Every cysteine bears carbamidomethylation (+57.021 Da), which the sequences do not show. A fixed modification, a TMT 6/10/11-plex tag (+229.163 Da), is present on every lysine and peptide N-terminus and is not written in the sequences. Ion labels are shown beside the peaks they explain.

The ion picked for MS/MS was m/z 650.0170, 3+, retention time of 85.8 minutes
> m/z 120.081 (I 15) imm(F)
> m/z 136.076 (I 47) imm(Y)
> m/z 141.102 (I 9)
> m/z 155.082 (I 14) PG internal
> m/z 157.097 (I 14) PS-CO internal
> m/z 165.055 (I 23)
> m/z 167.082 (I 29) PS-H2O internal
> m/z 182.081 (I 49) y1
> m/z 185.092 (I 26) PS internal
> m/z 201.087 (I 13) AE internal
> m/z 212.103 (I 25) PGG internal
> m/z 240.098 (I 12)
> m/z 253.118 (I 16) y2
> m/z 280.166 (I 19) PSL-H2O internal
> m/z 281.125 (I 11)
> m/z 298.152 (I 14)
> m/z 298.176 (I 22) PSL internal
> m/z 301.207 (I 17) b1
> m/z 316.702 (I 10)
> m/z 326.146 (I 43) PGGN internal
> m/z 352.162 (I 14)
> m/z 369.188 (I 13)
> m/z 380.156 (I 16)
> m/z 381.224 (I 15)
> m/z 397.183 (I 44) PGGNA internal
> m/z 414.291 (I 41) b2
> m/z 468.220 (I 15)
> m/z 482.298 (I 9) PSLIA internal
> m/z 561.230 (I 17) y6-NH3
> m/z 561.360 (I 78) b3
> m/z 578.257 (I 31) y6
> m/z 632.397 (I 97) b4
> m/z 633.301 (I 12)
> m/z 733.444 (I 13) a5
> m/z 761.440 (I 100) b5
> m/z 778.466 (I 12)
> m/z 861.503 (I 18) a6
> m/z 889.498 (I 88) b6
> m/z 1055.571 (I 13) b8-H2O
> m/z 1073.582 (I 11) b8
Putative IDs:
1) ALFAEQPSLIAPGGNAY (0.99)
Chemical formula: C87[13C]4H139N20[15N]O26 | Calculated monoisotopic mass: 1947.0305 Da | Share of listed intensity explained: 84% | Backbone bonds with an ion: 10 of 16 | Source protein: C-phycocyanin beta subunit (cpcB1, P06539) | Protein positions: 59-75 | Organism: Synechococcus elongatus | Neutral mass: 1947.029 Da | Residues the ladder does not order: P7-S8, L9-A11, P12-N15

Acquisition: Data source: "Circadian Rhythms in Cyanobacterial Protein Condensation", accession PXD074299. Sample: Synechococcus elongatus PCC 7942 = FACHB-805. Sample details: strain: PCC 7942; time: dawn; extract: soluble supernatant fraction. Proteolytic enzyme: trypsin. Precursors were fragmented using HCD; instrument: Orbitrap Fusion Lumos.